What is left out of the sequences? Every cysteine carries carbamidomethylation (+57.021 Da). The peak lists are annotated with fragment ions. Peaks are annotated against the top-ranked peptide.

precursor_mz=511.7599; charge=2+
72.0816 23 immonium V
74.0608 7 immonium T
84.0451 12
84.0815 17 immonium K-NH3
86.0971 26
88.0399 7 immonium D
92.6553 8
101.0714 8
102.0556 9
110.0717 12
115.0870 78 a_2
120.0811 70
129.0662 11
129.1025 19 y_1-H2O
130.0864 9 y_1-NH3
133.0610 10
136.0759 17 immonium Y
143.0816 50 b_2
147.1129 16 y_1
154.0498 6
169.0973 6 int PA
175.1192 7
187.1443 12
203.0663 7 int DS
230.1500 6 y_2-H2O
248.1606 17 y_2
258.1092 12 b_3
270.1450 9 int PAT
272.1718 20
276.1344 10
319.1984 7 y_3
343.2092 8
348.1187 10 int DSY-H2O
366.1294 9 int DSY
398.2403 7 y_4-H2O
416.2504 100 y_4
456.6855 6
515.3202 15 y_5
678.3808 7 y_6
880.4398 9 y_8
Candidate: AADSYVPATK (almost certain)
PTMs: none; Bonds covered: 8 of 9

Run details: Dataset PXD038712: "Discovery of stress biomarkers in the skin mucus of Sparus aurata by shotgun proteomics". organism=Sparus aurata. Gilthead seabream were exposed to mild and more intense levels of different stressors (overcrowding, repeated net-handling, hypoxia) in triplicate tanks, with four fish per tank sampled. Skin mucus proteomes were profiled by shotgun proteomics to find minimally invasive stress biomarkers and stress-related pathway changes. Protease for the digest: trypsin. Measurements were performed with Q Exactive as the instrument.